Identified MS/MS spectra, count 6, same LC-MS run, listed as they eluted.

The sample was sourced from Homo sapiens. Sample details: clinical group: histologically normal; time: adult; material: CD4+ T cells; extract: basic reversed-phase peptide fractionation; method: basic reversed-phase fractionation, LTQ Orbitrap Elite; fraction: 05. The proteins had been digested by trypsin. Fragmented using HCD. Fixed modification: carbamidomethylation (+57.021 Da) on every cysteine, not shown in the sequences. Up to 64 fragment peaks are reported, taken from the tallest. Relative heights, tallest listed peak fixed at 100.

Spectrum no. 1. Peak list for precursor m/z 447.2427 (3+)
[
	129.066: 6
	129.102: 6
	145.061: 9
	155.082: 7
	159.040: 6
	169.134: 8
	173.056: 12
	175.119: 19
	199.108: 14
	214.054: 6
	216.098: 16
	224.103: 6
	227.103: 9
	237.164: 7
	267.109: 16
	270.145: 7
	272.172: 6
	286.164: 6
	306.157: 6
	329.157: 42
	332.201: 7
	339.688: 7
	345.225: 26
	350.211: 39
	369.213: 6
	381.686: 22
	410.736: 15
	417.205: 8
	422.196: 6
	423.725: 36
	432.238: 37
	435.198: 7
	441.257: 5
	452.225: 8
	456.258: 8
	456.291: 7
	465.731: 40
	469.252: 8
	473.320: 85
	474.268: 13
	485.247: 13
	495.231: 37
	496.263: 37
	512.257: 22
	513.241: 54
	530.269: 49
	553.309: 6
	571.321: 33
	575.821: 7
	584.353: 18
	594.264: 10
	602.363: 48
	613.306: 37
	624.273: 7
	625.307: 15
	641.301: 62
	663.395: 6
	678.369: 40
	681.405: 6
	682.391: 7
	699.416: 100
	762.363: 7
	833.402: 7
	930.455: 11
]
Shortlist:
1. (+43.01)-ERPSQPEGLRK (confident, 99%)
Mods: carbamylation on the N-terminus | Protein: Eukaryotic translation initiation factor 4 gamma 1 (EIF4G1, Q04637) | Organism: Homo sapiens | Neutral mass: 1338.706 Da
Marked peaks:
mz,ion
129.102,y1-H2O+
145.061,a1+
173.056,b1+
199.108,int PE-CO
216.098,int SQ
227.103,int PE
237.164,y4++
329.157,b2+
350.211,y6++
456.258,int EGLR
456.291,y4-NH3+
469.252,int RPSQ
473.320,y4+
485.247,a4+
495.231,b4-H2O+
513.241,b4+
553.309,int PEGLR
575.821,y10-NH3++
584.353,y5-H2O+
602.363,y5+
613.306,a5+
624.273,b5-NH3+
641.301,b5+
681.405,y6-H2O+
682.391,y6-NH3+
699.416,y6+

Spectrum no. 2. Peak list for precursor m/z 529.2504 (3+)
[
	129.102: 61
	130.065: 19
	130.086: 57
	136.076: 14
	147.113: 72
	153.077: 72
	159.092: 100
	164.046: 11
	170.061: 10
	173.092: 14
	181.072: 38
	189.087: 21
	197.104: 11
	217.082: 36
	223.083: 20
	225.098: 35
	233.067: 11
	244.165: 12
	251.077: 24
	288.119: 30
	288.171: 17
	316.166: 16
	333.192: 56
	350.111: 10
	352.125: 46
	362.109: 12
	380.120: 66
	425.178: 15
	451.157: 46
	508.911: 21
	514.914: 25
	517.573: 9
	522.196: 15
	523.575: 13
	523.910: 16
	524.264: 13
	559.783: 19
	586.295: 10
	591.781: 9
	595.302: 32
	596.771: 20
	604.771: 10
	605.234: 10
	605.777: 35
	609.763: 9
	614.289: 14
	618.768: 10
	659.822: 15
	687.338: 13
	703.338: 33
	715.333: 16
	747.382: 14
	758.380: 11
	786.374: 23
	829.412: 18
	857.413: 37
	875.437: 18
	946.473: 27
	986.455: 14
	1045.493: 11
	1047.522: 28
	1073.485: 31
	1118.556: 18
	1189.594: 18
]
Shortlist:
1. (+43.01)-HSEAATAQREEWK (confident, 99%)
Mods: carbamylation on the N-terminus | Protein: Heterogeneous nuclear ribonucleoprotein D0 (HNRNPD, Q14103) | Organism: Homo sapiens | Neutral mass: 1584.729 Da
Marked peaks:
mz,ion
129.102,y1-H2O+
130.086,y1-NH3+
147.113,y1+
153.077,a1+
159.092,immonium W
173.092,int AT
181.072,b1+
189.087,int SE-CO
217.082,int SE
288.119,int SEA
316.166,y2-NH3+
333.192,y2+
523.575,prec-NH3+++
523.910,prec-NH3+++ isotope
524.264,y8++
559.783,y9++
586.295,y10-H2O++
595.302,y10++
618.768,b11-NH3++
659.822,y11++
703.338,y12++
747.382,y5+
875.437,y6+
946.473,y7+
1047.522,y8+
1118.556,y9+
1189.594,y10+

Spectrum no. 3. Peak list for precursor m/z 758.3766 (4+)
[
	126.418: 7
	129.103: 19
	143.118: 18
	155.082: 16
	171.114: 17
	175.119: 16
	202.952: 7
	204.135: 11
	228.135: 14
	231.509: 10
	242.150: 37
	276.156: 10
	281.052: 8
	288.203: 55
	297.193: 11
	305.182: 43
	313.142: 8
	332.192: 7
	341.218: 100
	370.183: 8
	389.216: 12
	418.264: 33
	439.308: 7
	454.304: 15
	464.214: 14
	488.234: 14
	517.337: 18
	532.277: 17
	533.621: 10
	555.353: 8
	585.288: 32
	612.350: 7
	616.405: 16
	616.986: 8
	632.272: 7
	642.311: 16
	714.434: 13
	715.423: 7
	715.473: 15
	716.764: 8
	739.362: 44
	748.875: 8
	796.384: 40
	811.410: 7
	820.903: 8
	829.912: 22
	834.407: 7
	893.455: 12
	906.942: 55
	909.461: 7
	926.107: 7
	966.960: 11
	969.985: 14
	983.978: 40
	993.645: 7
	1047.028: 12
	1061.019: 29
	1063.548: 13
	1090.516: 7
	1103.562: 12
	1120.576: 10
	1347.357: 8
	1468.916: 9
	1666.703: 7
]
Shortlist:
1. GLECPALQHRPSPASGPGPGPGLGPGPPDEK as its M+1 isotope (probable, 90%)
Mods: only the fixed ones | Protein: Rho GTPase-activating protein 30 (ARHGAP30, Q7Z6I6) | Organism: Homo sapiens | Neutral mass: 3029.477 Da (M+1 peak)
Marked peaks:
mz,ion
129.103,y1-H2O+
143.118,a2+
171.114,b2+
228.135,int GLG
276.156,y2+
313.142,y6-NH3++
370.183,y7++
464.214,int PGPPD
488.234,y4+
532.277,y11++
585.288,y5+
642.311,y6+
739.362,y7+
748.875,b14-H2O++
796.384,y8+
820.903,b16-H2O++
829.912,b16++
906.942,b18++
909.461,y9+
983.978,b20++
1061.019,b22++
1063.548,y11+
1120.576,y12+

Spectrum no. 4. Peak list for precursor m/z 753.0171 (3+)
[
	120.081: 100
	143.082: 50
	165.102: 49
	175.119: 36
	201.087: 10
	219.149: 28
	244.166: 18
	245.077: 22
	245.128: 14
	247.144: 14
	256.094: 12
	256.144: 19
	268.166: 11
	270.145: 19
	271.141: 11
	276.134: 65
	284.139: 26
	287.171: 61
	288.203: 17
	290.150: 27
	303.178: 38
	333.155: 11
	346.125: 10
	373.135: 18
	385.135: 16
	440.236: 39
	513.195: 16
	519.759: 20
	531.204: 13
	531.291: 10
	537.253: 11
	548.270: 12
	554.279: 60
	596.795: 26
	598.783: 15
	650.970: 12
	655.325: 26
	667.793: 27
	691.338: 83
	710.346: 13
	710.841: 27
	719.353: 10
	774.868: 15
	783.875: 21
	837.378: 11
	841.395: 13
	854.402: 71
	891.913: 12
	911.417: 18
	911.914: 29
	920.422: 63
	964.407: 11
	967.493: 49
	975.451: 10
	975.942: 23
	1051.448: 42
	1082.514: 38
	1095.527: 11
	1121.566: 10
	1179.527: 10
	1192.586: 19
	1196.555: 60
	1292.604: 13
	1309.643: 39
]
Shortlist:
1. (+43.01)-VFQGTDEQLNDLYHNHQR (confident, 99%)
Mods: carbamylation on the N-terminus | Protein: DNA repair protein RAD50 (RAD50, Q92878) | Organism: Homo sapiens | Neutral mass: 2256.029 Da
Marked peaks:
mz,ion
120.081,immonium F
143.082,b1+
175.119,y1+
245.077,int DE
276.134,int FQ
290.150,b2+
303.178,y2+
333.155,int FQG
346.125,int TDE
373.135,int DEQ
440.236,y3+
537.253,y4-NH3+
554.279,y4+
598.783,y9++
655.325,y10++
691.338,y5+
710.346,y11-H2O++
710.841,y11-NH3++
719.353,y11++
774.868,y12-H2O++
783.875,y12++
837.378,y6-NH3+
841.395,y13++
854.402,y6+
891.913,y14++
911.417,y15-H2O++
911.914,y15-NH3++
920.422,y15++
967.493,y7+
975.451,y16-H2O++
975.942,y16-NH3++
1082.514,y8+
1179.527,y9-NH3+
1196.555,y9+
1292.604,y10-NH3+
1309.643,y10+

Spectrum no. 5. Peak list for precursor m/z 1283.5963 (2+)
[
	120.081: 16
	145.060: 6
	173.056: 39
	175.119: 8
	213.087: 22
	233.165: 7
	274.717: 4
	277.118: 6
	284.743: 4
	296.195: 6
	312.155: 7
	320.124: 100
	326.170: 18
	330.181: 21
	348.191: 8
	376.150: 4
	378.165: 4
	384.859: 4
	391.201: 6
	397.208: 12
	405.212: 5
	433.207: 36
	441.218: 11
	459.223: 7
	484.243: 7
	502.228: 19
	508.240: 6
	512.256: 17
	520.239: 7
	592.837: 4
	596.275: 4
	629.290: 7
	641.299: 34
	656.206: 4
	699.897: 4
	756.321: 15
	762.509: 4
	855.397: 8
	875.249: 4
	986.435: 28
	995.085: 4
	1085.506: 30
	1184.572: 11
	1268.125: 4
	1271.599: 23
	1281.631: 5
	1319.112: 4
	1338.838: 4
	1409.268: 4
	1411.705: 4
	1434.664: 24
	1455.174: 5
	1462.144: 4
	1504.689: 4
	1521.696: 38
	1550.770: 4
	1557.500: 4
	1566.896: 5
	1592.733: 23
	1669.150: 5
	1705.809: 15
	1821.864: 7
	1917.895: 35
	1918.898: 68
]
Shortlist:
1. (+43.01)-EFLSEPDLASYSVVMVDEAHER (confident, 99%)
Mods: carbamylation on the N-terminus | Protein: Pre-mRNA-splicing factor ATP-dependent RNA helicase DHX16 (DHX16, O60231) | Organism: Homo sapiens | Neutral mass: 2565.178 Da
Marked peaks:
mz,ion
120.081,immonium F
145.060,a1+
173.056,b1+
175.119,y1+
213.087,int PD
320.124,b2+
326.170,int PDL
330.181,int VVM
348.191,int FLS
397.208,int PDLA
405.212,a3+
433.207,b3+
441.218,y3+
484.243,int PDLAS
502.228,b4-H2O+
512.256,y4+
520.239,b4+
641.299,y5+
756.321,y6+
855.397,y7+
986.435,y8+
1085.506,y9+
1184.572,y10+
1271.599,y11+
1434.664,y12+
1521.696,y13+
1592.733,y14+
1705.809,y15+
1917.895,y17+
1918.898,y17+ isotope

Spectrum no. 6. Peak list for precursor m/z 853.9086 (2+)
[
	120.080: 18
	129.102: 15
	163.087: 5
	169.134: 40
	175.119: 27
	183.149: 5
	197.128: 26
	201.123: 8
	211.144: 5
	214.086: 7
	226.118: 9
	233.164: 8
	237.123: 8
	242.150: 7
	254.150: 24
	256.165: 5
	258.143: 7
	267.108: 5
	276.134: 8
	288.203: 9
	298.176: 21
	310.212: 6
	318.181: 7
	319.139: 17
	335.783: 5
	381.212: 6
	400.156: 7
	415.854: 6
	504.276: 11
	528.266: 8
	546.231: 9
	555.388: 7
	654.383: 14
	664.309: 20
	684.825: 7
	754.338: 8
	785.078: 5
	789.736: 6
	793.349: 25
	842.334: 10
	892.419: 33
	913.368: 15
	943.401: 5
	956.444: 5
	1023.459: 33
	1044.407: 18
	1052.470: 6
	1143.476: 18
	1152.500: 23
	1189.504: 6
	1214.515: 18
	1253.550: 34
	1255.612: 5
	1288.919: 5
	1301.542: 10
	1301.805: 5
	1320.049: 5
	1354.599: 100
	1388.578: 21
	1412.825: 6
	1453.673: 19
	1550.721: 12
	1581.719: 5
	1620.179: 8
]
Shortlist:
1. (+43.01)-LPVTTEMVECSLER (confident, 99%)
Mods: carbamylation on the N-terminus | Protein: Polyunsaturated fatty acid 5-lipoxygenase (ALOX5, P09917) | Organism: Homo sapiens | Neutral mass: 1705.803 Da
Marked peaks:
mz,ion
129.102,a1+
169.134,int PV-CO
175.119,y1+
197.128,int PV
201.123,int VT
254.150,b2+
298.176,int PVT
504.276,y4+
528.266,int PVTTE
664.309,y5+
793.349,y6+
892.419,y7+
1023.459,y8+
1152.500,y9+
1253.550,y10+
1354.599,y11+
1453.673,y12+
1550.721,y13+